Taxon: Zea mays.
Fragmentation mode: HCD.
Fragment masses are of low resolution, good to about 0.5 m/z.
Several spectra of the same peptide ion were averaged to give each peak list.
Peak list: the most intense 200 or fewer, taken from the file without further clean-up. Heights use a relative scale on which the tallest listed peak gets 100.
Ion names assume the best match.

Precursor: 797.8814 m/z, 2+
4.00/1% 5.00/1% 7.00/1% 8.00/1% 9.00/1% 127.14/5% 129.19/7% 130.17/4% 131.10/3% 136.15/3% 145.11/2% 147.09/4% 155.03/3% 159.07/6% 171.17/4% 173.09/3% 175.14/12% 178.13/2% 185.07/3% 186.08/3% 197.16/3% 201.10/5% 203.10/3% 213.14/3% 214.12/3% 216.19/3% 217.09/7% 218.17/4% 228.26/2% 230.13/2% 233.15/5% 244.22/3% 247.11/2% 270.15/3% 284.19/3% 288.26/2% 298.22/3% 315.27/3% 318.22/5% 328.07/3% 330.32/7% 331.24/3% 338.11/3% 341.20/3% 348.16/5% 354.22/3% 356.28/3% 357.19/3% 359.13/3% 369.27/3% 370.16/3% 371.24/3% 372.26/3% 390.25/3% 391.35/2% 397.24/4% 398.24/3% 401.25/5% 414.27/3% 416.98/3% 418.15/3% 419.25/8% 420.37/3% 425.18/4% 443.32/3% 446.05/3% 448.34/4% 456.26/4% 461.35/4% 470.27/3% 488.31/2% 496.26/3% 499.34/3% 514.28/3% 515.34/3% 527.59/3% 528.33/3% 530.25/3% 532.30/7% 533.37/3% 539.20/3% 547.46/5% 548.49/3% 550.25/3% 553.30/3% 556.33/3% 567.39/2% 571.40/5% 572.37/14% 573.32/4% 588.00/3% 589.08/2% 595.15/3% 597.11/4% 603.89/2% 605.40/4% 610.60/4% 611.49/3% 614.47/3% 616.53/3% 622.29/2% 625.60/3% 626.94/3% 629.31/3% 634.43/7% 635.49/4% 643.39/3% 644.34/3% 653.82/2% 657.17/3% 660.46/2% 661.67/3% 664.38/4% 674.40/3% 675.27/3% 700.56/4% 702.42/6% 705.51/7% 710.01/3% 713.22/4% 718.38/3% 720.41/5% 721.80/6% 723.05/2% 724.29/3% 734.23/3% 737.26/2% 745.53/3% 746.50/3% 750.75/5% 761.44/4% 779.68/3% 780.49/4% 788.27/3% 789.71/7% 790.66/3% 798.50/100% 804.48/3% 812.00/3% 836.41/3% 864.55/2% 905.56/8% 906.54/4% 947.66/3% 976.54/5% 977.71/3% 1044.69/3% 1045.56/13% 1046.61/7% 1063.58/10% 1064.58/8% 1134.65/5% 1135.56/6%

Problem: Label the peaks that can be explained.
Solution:
- 129.19: y1-18
- 147.09: y1
- 159.07: b2
- 228.26: b3-18
- 372.26: b5-18
- 390.25: b5
- 443.32: b6-18
- 448.34: y4
- 461.35: b6
- 514.28: b7-18
- 532.30: b7
- 533.37: b7 M+1
- 547.46: y5
- 634.43: y6
- 705.51: y7
- 804.48: y8
- 905.56: y9
- 906.54: y9 M+1
- 976.54: y10
- 977.71: y10 M+1
- 1063.58: y11
- 1064.58: y11 M+1
- 1134.65: y12

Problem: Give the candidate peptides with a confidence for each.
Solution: SASSGAASATVASVDDAK
P(correct): 99%

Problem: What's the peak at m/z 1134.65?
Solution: The ion at m/z 1134.65 is y12, corresponding to the last 12 residues (ASATVASVDDAK), charge 1+.

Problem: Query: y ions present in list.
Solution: y1, y4, y5, y6, y7, y8, y9, y10, y11 and y12.

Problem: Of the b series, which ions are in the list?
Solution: b2, b5, b6 and b7.